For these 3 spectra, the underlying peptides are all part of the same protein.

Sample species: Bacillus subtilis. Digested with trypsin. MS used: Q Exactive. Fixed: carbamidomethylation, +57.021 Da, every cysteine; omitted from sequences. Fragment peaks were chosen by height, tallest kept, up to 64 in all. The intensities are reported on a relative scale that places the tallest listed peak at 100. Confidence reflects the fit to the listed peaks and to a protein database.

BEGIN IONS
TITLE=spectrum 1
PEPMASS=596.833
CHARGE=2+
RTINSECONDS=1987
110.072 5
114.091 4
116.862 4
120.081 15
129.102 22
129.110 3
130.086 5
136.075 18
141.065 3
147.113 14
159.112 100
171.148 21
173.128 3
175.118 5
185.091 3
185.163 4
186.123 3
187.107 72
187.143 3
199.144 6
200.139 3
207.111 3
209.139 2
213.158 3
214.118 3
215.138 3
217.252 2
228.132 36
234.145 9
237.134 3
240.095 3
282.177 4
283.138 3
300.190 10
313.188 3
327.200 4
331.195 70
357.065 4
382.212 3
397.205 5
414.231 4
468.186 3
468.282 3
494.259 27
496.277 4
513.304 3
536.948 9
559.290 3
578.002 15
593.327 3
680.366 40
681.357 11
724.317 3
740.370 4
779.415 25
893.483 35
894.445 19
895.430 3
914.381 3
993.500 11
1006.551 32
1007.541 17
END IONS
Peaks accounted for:
- 147.113: y1 +K
- 234.145: y2 +S
- 331.195: y3 +P
- 494.259: y4 +Y
- 593.327: y5 +V
- 680.366: y6 +S
- 779.415: y7 +V
- 893.483: y8 +N
- 1006.551: y9 +L
- 187.107: b2 +SV
- 300.190: b3 +L
- 414.231: b4 +N
- 513.304: b5 +V
- 129.102: y1-H2O
- 130.086: y1-NH3
- 313.188: y3-H2O
- 282.177: b3-H2O
- 397.205: b4-NH3
- 496.277: b5-NH3
- 159.112: a2
- 185.091: PS internal
- 185.163: VL-CO internal
- 186.123: NV-CO internal
- 200.139: LN-CO internal
- 213.158: VL internal
- 214.118: NV internal
- 228.132: LN internal
- 327.200: VLN internal
- 136.075: imm(Y)
Leading candidate: SVLNVSVYPSK - very high, 99%

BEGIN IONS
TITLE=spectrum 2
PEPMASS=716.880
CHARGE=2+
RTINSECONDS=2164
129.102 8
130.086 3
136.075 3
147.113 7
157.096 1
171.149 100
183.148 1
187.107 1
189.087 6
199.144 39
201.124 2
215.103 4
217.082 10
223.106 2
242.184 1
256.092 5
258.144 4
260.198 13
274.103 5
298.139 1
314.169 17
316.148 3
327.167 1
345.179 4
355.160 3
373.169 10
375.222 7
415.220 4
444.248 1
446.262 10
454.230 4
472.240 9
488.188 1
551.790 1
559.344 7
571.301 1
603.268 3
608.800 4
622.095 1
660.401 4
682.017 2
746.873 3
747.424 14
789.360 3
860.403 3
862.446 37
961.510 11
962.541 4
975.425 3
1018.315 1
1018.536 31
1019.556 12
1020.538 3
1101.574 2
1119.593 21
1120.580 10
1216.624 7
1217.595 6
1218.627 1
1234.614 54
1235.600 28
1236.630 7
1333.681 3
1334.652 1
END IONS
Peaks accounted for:
- 147.113: y1 +K
- 260.198: y2 +L
- 375.222: y3 +D
- 446.262: y4 +A
- 559.344: y5 +L
- 660.401: y6 +T
- 747.424: y7 +S
- 862.446: y8 +D
- 961.510: y9 +V
- 1018.536: y10 +G
- 1119.593: y11 +T
- 1234.614: y12 +D
- 1333.681: y13 +V
- 199.144: b2 +VV
- 314.169: b3 +D
- 415.220: b4 +T
- 472.240: b5 +G
- 571.301: b6 +V
- 129.102: y1-H2O
- 130.086: y1-NH3
- 242.184: y2-H2O
- 1101.574: y11-H2O
- 551.790: y11-NH3++
- 1216.624: y12-H2O
- 1217.595: y12-NH3
- 608.800: y12-H2O++
- 454.230: b5-H2O
- 171.149: a2
- 444.248: a5
- 157.096: GV internal
- 187.107: VD-CO internal
- 189.087: ST internal
- 215.103: VD internal
- 217.082: DT internal
- 256.092: DTG-H2O internal
- 258.144: TGV internal
- 274.103: DTG internal
- 298.139: VDT-H2O internal
- 316.148: VDT internal
- 373.169: VDTG internal
Leading candidate: VVDTGVDSTLADLK - very high, 99%

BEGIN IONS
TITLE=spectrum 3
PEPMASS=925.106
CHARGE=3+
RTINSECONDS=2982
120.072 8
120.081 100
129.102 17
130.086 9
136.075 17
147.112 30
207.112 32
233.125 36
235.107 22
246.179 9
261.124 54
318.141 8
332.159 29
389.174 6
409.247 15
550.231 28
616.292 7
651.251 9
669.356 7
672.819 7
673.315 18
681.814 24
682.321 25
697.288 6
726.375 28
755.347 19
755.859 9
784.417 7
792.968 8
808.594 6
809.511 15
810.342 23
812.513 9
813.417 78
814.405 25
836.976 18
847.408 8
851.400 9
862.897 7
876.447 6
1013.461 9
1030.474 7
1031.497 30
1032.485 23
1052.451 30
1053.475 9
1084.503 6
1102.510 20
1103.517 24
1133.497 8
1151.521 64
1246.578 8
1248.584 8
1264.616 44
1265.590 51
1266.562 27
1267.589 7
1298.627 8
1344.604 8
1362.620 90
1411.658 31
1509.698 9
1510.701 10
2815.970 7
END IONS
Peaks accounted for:
- 147.112: y1 +K
- 246.179: y2 +V
- 409.247: y3 +Y
- 669.356: y5 +PY
- 726.375: y6 +G
- 813.417: y7 +S
- 1031.497: y8 +W[+31.9898]
- 1102.510: y9 +A
- 1265.590: y10 +Y
- 1362.620: y11 +P
- 681.814: y11++
- 1509.698: y12 +F
- 755.347: y12++
- 235.107: b2 +SF
- 651.251: b6
- 1052.451: b10
- 1151.521: b11 +V
- 1264.616: b12 +I
- 1411.658: b13 +F
- 129.102: y1-H2O
- 130.086: y1-NH3
- 1013.461: y8-H2O
- 1084.503: y9-H2O
- 1344.604: y11-H2O
- 672.819: y11-H2O++
- 673.315: y11-NH3++
- 318.141: b3-H2O
- 389.174: b4-H2O
- 1133.497: b11-H2O
- 1246.578: b12-H2O
- 862.897: b16-H2O++
- 207.112: a2
- 233.125: PY-CO internal
- 261.124: PY internal
- 332.159: PYA internal
- 120.081: imm(F)
- 136.075: imm(Y)
- 682.321: y11++ isotope
- 1103.517: y9 isotope
- 1510.701: y12 isotope
Leading candidate: SFTAEDGKSEVIFPYAW[+31.9898]SGPYYVK - high, 90%

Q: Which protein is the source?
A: Cell wall-associated protease (wprA, P54423).

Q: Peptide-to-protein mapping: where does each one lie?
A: SVLNVSVYPSK (83-93), SFTAEDGKSEVIFPYAWSGPYYVK (107-130), VVDTGVDSTLADLK (460-473).

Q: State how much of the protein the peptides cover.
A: 49 of 894 residues, which is 5%.